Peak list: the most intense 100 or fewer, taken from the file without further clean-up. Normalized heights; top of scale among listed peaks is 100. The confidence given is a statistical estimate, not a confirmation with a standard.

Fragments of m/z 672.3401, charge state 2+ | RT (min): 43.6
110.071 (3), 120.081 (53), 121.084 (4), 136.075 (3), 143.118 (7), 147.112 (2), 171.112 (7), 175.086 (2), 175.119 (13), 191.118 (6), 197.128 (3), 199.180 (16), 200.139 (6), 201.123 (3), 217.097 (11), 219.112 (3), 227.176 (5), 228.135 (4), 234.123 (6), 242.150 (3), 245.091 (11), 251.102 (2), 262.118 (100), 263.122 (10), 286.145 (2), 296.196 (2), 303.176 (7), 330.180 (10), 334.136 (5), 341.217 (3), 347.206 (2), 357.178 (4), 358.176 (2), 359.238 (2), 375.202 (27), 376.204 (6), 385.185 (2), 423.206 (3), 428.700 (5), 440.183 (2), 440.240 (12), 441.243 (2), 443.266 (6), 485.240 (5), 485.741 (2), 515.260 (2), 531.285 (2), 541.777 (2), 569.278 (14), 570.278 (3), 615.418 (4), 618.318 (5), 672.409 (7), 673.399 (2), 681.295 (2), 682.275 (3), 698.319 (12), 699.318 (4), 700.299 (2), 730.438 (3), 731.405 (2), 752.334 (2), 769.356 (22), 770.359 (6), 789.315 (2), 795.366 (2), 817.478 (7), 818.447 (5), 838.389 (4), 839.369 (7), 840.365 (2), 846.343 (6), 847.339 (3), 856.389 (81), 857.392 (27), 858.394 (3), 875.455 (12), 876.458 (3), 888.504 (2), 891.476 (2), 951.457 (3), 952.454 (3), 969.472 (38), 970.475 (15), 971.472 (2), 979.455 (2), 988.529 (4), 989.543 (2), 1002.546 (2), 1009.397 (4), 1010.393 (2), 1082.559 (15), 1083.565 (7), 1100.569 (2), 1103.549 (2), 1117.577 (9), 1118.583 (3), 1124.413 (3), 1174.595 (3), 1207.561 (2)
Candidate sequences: {"FNLLSAEEHQR": "99%"}
Modifications: none; Molecular formula: C58H90N18O19; Calculated monoisotopic mass: 1342.6630 Da; Matched intensity: 75%; Bond coverage: 9 of 10; Observed mass: 1342.666 Da; Peptide ends: one end was not made by the enzyme
Peak annotations: 110.071: Imm-H | 120.081: Imm-F | 121.084: Imm-F iso1 | 175.119: y1 | 199.180: int LL-CO | 200.139: int NL-CO | 201.123: int LS | 227.176: int LL | 228.135: int NL | 234.123: a2 | 245.091: b2-NH3 | 262.118: b2 | 263.122: b2 iso1 | 303.176: y2 | 341.217: int NLL | 347.206: a3 | 358.176: b3-NH3 | 375.202: b3 | 376.204: b3 iso1 | 385.185: y6++ | 423.206: y3-NH3 | 428.700: y7++ | 440.240: y3 | 441.243: y3 iso1 | 485.240: y8++ | 485.741: y8++ iso1 | 541.777: y9++ | 569.278: y4 | 570.278: y4 iso1 | 681.295: y5-NH3 | 698.319: y5 | 699.318: y5 iso1 | 752.334: y6-NH3 | 769.356: y6 | 770.359: y6 iso1 | 839.369: y7-NH3 | 840.365: y7-NH3 iso1 | 856.389: y7 | 857.392: y7 iso1 | 858.394: y7 iso2 | 951.457: y8-H2O | 952.454: y8-NH3 | 969.472: y8 | 970.475: y8 iso1 | 971.472: y8 iso2 | 1082.559: y9 | 1083.565: y9 iso1

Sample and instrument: The digestion used trypsin. For these measurements the instrument was Q Exactive and fragmentation was done by HCD.